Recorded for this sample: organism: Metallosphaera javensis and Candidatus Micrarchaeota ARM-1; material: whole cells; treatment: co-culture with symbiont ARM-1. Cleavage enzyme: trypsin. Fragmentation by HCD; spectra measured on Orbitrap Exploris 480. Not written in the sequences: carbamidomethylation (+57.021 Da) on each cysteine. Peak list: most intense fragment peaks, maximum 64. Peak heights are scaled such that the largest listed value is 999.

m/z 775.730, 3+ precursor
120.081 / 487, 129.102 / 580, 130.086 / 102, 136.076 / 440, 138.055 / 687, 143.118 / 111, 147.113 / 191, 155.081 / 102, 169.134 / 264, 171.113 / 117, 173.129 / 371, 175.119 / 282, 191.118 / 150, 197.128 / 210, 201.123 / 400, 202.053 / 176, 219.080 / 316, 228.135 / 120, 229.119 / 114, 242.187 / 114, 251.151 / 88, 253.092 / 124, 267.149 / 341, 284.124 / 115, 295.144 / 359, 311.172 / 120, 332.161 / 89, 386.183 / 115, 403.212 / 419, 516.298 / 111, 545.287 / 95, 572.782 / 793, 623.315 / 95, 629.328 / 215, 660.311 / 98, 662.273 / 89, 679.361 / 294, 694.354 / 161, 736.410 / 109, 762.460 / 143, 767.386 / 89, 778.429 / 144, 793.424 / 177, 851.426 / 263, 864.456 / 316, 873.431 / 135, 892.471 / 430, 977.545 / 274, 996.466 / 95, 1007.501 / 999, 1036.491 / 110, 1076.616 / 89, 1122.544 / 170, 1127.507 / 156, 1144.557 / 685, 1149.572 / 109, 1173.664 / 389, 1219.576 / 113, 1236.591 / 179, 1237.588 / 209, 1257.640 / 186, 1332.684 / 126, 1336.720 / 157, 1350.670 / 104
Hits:
1. AM(ox)EEDGVLKYPVIAVNNAFTK - 0.99
PTMs: oxidation on M2 | Molecular formula: C104H165N25O33S | Theoretical neutral mass: 2324.1722 Da | Explained intensity: 27% | Order not shown by the fragments: A1-M2, E3-K9, N17-T20
Assigned peaks: Imm-F 120.081, y1-H2O 129.102, y1-NH3 130.086, Imm-Y 136.076, y1 147.113, b2-CH4SO 155.081, b2 219.080, b3-CH4SO 284.124, y6 694.354, y7 793.424, y8 864.456, b16++ 873.431, y9 977.545, y10 1076.616, y11 1173.664, y12 1336.720